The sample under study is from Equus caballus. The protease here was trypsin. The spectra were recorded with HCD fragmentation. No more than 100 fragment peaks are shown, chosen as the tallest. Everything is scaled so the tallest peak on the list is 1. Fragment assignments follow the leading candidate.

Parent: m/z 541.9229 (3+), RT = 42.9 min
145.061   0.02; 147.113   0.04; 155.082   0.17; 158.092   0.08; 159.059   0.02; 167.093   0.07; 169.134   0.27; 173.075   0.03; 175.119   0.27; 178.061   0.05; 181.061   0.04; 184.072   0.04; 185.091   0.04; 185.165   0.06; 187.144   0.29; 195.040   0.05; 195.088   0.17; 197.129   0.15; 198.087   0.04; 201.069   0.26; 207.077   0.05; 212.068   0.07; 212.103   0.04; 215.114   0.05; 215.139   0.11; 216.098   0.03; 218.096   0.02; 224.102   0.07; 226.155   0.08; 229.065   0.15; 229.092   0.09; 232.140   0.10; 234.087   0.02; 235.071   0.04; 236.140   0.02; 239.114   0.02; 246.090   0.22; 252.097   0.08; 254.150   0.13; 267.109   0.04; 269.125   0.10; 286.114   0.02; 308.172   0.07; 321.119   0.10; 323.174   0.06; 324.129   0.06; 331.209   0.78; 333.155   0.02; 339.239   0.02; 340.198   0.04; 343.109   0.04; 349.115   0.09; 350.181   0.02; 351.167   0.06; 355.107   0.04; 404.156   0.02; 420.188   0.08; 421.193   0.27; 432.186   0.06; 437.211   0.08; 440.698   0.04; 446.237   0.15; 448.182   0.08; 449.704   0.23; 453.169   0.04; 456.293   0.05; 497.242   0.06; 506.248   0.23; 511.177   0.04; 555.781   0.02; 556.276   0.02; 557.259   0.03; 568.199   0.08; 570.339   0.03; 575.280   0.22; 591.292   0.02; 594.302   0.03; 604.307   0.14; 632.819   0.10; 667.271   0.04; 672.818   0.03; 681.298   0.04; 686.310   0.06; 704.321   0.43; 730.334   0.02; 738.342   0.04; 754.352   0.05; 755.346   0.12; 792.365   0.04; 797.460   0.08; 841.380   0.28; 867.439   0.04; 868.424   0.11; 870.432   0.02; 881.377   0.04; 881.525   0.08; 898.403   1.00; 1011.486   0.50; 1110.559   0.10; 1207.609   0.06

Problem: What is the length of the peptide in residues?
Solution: Peptide length = 15 residues.

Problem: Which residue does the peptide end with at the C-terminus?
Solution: Residue: arginine (R).

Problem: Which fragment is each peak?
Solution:
175.12	y1 +R
232.14	y2 +G
331.21	y3 +V
446.24	y4 +D
575.28	y5 +E
704.32	y6 +E
841.38	y7 +H
421.19	y7(2+)
898.40	y8 +G
449.70	y8(2+)
1011.49	y9 +L
506.25	y9(2+)
1110.56	y10 +V
555.78	y10(2+)
1207.61	y11 +P
604.31	y11(2+)
632.82	y12(2+) +G
246.09	b2 +MN
158.09	y1-NH3
215.11	y2-NH3
686.31	y6-H2O
881.38	y8-NH3
440.70	y8-H2O(2+)
497.24	y9-H2O(2+)
738.34	y14-NH3(2+)
229.07	b2-NH3
343.11	b3-NH3
218.10	a2
155.08	GP internal
167.09	GH-CO internal
169.13	PV-CO internal
195.09	GH internal
197.13	PV internal
229.09	NN internal
239.11	HE-CO internal
254.15	GPV internal
267.11	HE internal
269.13	NGP internal
286.11	NNG internal
308.17	LGH internal
324.13	GHE internal
511.18	HEED internal

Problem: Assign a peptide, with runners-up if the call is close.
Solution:
* MNNGPVLGHEEDVGR - 99%

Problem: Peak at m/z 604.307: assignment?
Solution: The identity of the m/z 604.307 peak is y11(2+): the last 11 residues (PVLGHEEDVGR), charge 2+.

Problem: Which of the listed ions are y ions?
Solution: y1, y2, y3, y4, y5, y6, y7, y8, y9, y10, y11 and y12.